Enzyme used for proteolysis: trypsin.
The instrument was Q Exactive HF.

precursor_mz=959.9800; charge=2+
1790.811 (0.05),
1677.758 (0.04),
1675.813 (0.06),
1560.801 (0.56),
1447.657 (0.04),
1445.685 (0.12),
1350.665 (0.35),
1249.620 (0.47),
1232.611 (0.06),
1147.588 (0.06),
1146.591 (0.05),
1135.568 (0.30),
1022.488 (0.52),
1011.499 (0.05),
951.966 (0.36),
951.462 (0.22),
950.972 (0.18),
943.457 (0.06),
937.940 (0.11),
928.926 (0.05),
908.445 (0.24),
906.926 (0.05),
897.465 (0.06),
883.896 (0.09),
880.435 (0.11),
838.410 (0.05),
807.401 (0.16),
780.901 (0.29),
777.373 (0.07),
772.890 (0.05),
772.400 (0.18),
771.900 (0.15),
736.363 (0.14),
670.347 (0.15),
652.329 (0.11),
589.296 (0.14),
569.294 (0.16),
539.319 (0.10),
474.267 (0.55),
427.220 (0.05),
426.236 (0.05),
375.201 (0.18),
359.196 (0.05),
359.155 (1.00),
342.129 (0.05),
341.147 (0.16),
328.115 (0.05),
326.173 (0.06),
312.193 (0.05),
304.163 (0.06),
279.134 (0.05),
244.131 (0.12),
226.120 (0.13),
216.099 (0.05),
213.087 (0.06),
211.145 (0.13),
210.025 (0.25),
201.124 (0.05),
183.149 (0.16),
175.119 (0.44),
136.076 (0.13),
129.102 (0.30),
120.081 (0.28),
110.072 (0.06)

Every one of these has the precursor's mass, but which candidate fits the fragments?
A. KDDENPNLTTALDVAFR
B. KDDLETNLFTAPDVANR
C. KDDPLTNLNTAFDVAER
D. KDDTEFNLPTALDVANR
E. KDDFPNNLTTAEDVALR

KDDPLTNLNTAFDVAER (C).

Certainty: high
Annotated peaks:
* 120.08 = Imm-F
* 175.12 = y1
* 183.15 = internal-PL-CO
* 211.15 = internal-PL
* 213.09 = internal-DP
* 216.10 = internal-TN
* 226.12 = b2-H2O
* 244.13 = b2
* 304.16 = y2
* 312.19 = internal-PLT
* 326.17 = internal-DPL
* 328.12 = internal-DDP
* 341.15 = b3-H2O
* 342.13 = b3-NH3
* 359.16 = b3
* 375.20 = y3
* 426.24 = internal-PLTN
* 427.22 = internal-DPLT
* 474.27 = y4
* 539.32 = internal-PLTNL
* 569.29 = b5
* 589.30 = y5
* 652.33 = b6-H2O
* 670.35 = b6
* 736.36 = y6
* 771.90 = y14-H2O 2+
* 772.40 = y14-NH3 2+
* 772.89 = b14 2+
* 780.90 = y14 2+
* 807.40 = y7
* 838.41 = y15 2+
* 880.44 = b8-NH3
* 897.47 = b8
* 908.45 = y8
* 950.97 = parent-H2O 2+
* 951.46 = parent-NH3 2+
* 951.97 = parent-NH3 2+ iso1
* 1011.50 = b9
* 1022.49 = y9
* 1135.57 = y10
* 1232.61 = y11-NH3
* 1249.62 = y11
* 1350.67 = y12
* 1445.69 = b13
* 1560.80 = y14
* 1675.81 = y15